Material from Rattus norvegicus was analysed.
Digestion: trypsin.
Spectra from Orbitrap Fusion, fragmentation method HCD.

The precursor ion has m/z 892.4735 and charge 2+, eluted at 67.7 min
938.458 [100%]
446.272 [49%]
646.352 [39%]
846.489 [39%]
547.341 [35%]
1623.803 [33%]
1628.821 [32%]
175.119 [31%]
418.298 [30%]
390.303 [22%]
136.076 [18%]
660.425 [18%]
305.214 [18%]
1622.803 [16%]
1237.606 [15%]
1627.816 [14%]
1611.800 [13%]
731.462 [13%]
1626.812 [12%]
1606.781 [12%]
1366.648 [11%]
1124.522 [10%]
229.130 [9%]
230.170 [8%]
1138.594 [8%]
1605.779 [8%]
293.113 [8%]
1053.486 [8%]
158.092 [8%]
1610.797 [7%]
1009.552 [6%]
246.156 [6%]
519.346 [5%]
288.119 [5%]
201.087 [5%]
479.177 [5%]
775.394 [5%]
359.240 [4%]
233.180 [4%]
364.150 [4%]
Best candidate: (tmtpro)-LELADYEAESLAR
Probability: 99%
Other contenders: none
Mods: a TMTpro tag on the N-terminus; Formula: C72[13C]7H127N17[15N]2O27; Mass error: +0.0 ppm; Matched intensity: 77%; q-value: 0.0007; Species: Rattus norvegicus; Precursor neutral mass: 1782.932 Da; Residues the ladder does not order: A8-E9
Matched peaks: 136.076 is Imm-Y, 158.092 is y1-17, 175.119 is y1, 201.087 is internal-EA, 229.130 is y2-17, 246.156 is y2, 288.119 is internal-AES, 293.113 is internal-YE, 305.214 is intact tag, 359.240 is y3, 364.150 is internal-YEA, 390.303 is a1, 418.298 is b1, 446.272 is y4, 479.177 is internal-ADYE, 519.346 is a2, 547.341 is b2, 646.352 is y6, 660.425 is b3, 731.462 is b4, 775.394 is y7, 846.489 is b5, 938.458 is y8, 1009.552 is b6, 1053.486 is y9, 1124.522 is y10, 1138.594 is b7, 1237.606 is y11, 1366.648 is y12